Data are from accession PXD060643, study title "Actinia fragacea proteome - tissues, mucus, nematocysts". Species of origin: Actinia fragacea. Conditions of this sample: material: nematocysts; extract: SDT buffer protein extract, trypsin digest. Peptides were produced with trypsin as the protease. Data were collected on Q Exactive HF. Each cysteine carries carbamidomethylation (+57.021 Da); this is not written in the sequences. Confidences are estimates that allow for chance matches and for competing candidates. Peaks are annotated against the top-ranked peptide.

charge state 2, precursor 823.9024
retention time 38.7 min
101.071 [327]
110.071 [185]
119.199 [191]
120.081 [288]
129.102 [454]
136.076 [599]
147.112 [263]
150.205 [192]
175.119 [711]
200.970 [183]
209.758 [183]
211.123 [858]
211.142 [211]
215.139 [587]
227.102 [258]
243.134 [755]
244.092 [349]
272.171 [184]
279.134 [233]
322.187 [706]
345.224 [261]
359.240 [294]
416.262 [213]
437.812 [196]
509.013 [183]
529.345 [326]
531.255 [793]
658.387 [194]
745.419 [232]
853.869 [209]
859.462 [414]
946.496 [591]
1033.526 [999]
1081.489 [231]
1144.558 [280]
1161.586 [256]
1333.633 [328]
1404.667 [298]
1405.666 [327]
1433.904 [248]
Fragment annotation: 175.12 (y(1)) | 345.22 (y(3)) | 416.26 (y(4)) | 529.35 (y(5)) | 658.39 (y(6)) | 745.42 (y(7)) | 859.46 (y(8)) | 946.50 (y(9)) | 1033.53 (y(10)) | 1161.59 (y(11)) | 1333.63 (y(13)) | 1404.67 (y(14)) | 243.13 (b(2)) | 1144.56 (y(11)-NH3) | 215.14 (a(2)) | 244.09 (int(DQ)) | 101.07 (imm. Q) | 1405.67 (y(14) M+1)
Possible sequences:
  LEAGDQSSNSELAGLR 99%
Chemical formula: C66H111N21O28
Calculated monoisotopic mass: 1645.7907 Da
Mass error: -0.3 ppm
Bonds covered: 12 of 15
Source protein: Pre-mRNA-splicing regulator WTAP-like (LOC116295831, A0A6P8HW96)
Order taken from the database: L1-E2, G4-D5, G14-L15